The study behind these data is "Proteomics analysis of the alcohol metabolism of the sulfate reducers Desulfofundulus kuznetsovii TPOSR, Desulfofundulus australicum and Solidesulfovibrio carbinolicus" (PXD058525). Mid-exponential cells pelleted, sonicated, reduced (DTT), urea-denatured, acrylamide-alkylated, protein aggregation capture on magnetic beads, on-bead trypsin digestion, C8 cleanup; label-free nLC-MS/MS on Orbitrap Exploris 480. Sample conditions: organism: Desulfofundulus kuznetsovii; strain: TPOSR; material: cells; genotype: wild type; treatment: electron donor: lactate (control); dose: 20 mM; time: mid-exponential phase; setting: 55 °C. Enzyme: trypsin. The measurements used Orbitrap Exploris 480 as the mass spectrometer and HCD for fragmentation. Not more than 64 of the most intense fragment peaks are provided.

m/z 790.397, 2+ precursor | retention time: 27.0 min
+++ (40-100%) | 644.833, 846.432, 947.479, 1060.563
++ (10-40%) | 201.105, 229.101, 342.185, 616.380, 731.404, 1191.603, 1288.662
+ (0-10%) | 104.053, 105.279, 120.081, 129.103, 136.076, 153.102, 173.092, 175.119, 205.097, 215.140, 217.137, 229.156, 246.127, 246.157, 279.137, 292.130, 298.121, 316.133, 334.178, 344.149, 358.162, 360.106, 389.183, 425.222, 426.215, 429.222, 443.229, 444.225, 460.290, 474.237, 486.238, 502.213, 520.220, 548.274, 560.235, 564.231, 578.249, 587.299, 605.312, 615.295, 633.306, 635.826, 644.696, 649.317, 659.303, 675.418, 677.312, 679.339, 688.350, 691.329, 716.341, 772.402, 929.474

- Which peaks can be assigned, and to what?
  y1: 175.119
y2: 246.157
y4: 460.290
y6: 616.380
y7: 731.404
y8: 846.432
y9: 947.479
y10: 1060.563
y11: 1191.603
y12: 1288.662
y12++: 644.833
y13++: 688.350
b2: 205.097
b3: 292.130
b4: 389.183
b5: 520.220
b6: 633.306
y9-H2O: 929.474
y11-H2O++: 587.299
y12-H2O++: 635.826
y13-H2O++: 679.339
b5-H2O: 502.213
b6-H2O: 615.295
b7-H2O: 716.341
a6: 605.312
internal PM-CO: 201.105
internal IT: 215.140
internal PM: 229.101
internal SPM-H2O: 298.121
internal SPM: 316.133
internal PMI: 342.185
immonium M: 104.053
immonium F: 120.081

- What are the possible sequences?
  1. FGSPMITN(+0.98)DGVTIAR, probability 0.99

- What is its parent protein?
  Chaperonin GroEL (groEL, A0A1M4XDI5, Desulfofundulus australicus), residues 44 to 58; it is shared, with other genes numbering 2.

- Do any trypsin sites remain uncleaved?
  No missed cleavages.

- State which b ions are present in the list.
  b2, b3, b4, b5 and b6.